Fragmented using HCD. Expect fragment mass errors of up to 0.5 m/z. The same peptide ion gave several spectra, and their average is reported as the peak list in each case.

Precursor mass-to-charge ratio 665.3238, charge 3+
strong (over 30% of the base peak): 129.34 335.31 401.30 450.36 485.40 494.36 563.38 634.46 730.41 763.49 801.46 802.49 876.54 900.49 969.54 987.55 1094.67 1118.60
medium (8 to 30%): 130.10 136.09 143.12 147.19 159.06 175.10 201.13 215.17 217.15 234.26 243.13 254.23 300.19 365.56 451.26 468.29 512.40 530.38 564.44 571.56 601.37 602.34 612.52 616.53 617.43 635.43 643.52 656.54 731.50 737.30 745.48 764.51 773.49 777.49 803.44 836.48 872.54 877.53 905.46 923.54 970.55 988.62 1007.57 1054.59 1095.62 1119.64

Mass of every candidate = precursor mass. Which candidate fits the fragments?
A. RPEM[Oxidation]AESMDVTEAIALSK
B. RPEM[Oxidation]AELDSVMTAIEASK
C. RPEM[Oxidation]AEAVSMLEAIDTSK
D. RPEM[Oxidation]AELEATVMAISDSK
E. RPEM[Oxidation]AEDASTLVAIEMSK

Candidate C, RPEM[Oxidation]AEAVSMLEAIDTSK. For the b and y ions, the match counts are 9 for A, 8 for B, 22 for C, 8 for D and 9 for E.

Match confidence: 0.99
Identified fragments: 147.19 -> y1 | 234.26 -> y2 | 335.31 -> y3 | 450.36 -> y4 | 563.38 -> y5 | 634.46 -> y6 | 763.49 -> y7 | 876.54 -> y8 | 1007.57 -> y9 | 1094.67 -> y10 | 254.23 -> b2 | 530.38 -> b4 | 601.37 -> b5 | 730.41 -> b6 | 801.46 -> b7 | 401.30 -> b7^2 | 900.49 -> b8 | 987.55 -> b9 | 494.36 -> b9^2 | 1118.60 -> b10 | 616.53 -> b11^2 | 745.48 -> y7-18 | 512.40 -> b4-18 | 969.54 -> b9-18 | 485.40 -> b9-18^2 | 129.34 -> a1 or y1-18 | 451.26 -> y4+i | 564.44 -> y5+i | 635.43 -> y6+i | 731.50 -> b6+i | 764.51 -> y7+i | 802.49 -> b7+i | 877.53 -> y8+i | 970.55 -> b9-18+i | 988.62 -> b9+i | 1095.62 -> y10+i | 1119.64 -> b10+i